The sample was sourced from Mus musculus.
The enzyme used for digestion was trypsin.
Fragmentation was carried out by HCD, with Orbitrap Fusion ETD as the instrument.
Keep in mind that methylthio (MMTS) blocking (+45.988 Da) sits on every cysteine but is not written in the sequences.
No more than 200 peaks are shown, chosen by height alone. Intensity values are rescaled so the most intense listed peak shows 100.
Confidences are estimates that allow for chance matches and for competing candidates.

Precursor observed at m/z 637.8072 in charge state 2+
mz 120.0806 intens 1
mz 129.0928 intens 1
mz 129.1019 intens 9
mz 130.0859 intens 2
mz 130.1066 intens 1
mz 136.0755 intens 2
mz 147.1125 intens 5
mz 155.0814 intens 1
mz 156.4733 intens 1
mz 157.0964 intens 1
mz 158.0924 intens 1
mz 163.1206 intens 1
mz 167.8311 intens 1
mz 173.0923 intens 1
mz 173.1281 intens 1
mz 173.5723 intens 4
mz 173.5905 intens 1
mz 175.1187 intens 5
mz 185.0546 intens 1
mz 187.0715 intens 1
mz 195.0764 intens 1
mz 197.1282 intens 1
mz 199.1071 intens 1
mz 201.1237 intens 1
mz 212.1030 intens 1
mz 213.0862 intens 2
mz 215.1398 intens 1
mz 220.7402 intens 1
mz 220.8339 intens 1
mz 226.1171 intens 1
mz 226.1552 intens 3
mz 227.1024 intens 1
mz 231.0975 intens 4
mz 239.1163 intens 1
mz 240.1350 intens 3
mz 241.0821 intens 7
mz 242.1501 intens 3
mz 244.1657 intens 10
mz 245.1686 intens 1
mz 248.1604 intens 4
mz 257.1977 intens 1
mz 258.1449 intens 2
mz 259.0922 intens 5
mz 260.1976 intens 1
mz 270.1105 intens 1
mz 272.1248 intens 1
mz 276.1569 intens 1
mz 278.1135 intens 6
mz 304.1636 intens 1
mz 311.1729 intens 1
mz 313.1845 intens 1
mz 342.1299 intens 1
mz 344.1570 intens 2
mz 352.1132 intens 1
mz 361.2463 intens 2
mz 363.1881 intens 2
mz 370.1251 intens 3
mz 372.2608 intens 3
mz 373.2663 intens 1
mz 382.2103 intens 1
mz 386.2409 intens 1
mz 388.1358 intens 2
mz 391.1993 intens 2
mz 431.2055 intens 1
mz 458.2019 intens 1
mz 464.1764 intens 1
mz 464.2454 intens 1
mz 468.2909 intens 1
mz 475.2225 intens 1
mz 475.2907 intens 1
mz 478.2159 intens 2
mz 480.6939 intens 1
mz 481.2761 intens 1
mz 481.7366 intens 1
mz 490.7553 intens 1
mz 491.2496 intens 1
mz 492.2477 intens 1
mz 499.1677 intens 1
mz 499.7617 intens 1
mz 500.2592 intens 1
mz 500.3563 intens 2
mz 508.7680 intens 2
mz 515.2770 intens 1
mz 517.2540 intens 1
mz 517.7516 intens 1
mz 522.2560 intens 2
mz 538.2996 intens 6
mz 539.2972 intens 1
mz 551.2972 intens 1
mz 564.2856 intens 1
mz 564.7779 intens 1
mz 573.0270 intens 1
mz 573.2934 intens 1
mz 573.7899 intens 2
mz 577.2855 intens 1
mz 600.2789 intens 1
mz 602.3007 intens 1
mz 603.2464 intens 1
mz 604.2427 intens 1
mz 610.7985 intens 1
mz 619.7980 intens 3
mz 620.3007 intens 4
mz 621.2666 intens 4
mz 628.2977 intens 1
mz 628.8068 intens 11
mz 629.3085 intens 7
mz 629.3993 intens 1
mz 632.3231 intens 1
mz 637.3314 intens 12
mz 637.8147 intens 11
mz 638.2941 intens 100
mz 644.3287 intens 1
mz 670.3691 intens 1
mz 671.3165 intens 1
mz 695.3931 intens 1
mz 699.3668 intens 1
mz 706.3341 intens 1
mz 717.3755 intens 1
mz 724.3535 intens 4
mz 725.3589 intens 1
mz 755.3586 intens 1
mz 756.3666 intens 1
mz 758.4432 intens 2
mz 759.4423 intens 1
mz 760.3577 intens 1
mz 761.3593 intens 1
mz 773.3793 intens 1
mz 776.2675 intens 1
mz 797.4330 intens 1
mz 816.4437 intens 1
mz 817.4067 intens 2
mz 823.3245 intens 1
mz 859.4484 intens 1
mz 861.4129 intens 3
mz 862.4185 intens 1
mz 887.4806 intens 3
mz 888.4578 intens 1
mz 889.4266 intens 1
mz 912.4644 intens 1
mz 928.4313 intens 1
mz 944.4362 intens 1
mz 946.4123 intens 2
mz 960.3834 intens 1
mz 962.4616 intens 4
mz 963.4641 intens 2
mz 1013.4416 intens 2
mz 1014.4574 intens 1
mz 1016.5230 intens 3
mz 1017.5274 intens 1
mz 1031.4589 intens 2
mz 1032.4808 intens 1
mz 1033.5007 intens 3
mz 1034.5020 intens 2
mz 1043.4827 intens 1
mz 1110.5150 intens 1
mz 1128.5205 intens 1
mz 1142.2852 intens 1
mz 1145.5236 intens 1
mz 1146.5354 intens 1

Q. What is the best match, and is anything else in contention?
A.
#1 EEEEEEKKPK, probability 99%

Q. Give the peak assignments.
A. 637.8147: precursor²⁺ | 628.8068: precursor-H2O²⁺ | 244.1657: y2 | 129.1019: y1-H2O | 629.3085: precursor-H2O²⁺+i | 241.0821: b2-H2O | 259.0922: b2 | 147.1125: y1 | 231.0975: a2 | 226.1552: y2-H2O | 370.1251: b3-H2O | 1016.5230: y8 | 372.2608: y3 | 887.4806: y7 | 130.0859: y1-NH3 | 508.7680: y8²⁺ | 500.3563: y4 | 758.4432: y6 | 1031.4589: b8 | 1013.4416: b8-H2O | 388.1358: b3 | 573.7899: y9²⁺+i | 499.1677: b4-H2O | 1017.5274: y8+i | 500.2592: y8-NH3²⁺ | 629.3993: y5 | 573.2934: y9²⁺ | 499.7617: y8-H2O²⁺ | 759.4423: y6+i | 245.1686: y2+i | 1128.5205: b9 | 564.2856: y9-H2O²⁺ | 386.2409: internal-EKK | 373.2663: y3+i | 564.7779: y9-NH3²⁺ | 130.1066: y1-H2O+i

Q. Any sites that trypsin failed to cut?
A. Missed after K7; count 1.

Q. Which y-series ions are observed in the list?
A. y1, y2, y3, y4, y5, y6, y7, y8 and y9.